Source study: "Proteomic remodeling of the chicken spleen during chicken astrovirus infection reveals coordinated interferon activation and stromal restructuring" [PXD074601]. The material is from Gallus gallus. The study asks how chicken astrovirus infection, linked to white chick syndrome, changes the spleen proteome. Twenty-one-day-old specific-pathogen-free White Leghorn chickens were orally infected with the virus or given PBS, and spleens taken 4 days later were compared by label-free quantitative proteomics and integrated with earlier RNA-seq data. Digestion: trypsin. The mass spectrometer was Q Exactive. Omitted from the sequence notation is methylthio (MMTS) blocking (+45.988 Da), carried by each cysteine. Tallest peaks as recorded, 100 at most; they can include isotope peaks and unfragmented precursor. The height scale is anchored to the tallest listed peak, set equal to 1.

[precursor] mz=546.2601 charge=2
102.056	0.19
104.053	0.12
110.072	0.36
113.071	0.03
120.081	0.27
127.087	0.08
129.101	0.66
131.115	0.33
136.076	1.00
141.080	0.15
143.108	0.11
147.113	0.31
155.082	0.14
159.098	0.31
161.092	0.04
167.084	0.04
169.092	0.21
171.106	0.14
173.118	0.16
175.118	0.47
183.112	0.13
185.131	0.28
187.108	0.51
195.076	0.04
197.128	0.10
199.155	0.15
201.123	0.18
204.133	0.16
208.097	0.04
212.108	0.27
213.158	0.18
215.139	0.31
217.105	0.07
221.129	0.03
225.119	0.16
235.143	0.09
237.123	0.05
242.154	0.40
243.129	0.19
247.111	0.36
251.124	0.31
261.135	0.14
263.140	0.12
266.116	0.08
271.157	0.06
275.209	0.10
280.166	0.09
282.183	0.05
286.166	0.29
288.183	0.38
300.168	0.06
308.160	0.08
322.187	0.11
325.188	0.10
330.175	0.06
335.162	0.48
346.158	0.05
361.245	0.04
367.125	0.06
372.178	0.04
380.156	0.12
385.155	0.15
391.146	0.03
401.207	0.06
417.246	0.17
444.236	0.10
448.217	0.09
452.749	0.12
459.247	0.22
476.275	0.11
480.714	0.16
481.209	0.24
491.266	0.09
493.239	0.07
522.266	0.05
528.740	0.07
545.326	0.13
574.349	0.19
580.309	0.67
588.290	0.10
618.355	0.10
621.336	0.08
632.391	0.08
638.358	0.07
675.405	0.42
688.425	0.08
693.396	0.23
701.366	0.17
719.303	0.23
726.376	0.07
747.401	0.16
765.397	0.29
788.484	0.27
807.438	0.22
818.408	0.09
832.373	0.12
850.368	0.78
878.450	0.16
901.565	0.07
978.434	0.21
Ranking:
1. IQCLEHFR [99%]
PTMs: only the fixed ones | Molecular formula: C47H74N14O12S2 | Theoretical neutral mass: 1090.5052 Da | Mass error: +0.4 ppm | Intensity explained: 20% | Protein: Uncharacterized protein (LOC424740, A0A8V1A7W5) | Residues: 183-190 | Taxon: Gallus gallus | Stretches of unproven order: none
Annotation:
y1 175.118
y2 322.187
y3 459.247
y4 588.290
y5 701.366
y6 850.368
y7 978.434
b2 242.154
b3 391.146
y7-18^2 480.714
y7-17^2 481.209
E immonium 102.056
H immonium 110.072
F immonium 120.081
Likely also present: EGPNIYELR [z=2] - y3 417.246, y4 580.309, y5 693.396, y6 807.438